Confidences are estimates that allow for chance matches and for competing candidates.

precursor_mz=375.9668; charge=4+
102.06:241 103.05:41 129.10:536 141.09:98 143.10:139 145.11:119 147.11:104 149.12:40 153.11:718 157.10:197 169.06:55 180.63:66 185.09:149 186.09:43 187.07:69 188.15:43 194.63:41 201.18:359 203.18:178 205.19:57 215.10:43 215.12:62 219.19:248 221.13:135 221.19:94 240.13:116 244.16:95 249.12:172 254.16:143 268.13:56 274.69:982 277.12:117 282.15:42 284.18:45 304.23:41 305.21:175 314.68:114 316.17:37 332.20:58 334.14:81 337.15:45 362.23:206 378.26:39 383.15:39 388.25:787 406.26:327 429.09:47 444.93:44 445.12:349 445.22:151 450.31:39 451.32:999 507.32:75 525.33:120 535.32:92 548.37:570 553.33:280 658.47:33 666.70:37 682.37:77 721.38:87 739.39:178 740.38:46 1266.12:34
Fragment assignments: 451.32 -> y1 | 548.37 -> y2 | 274.69 -> y2++ | 332.20 -> y3++ | 406.26 -> b1 | 553.33 -> b2 | 682.37 -> b3 | 739.39 -> b4 | 535.32 -> b2-H2O | 721.38 -> b4-H2O | 378.26 -> a1 | 525.33 -> a2 | 334.14 -> int(FEG) | 102.06 -> immonium E | 305.21 -> whole tag | 740.38 -> b4 13C
Candidate: [iTRAQ8plex]-TFEGVDPK[iTRAQ8plex]
Match confidence: 99%
Mods: an iTRAQ 8-plex tag on the N-terminus and an iTRAQ 8-plex tag on K8
Elemental formula: C54[13C]14H109N15[15N]2O20
Intensity explained: 40%
Source protein: Rab GDP dissociation inhibitor beta (Gdi2, P50399)
Location: 157-164
Precursor neutral mass: 1499.838 Da

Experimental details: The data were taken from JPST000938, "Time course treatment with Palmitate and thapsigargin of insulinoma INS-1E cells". Sample source (organism): Rattus rattus. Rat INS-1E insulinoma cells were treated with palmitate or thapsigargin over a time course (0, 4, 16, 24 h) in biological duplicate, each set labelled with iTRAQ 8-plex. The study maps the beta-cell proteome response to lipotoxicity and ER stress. The peptides result from digestion with trypsin. These are HCD spectra acquired on LTQ Orbitrap Velos.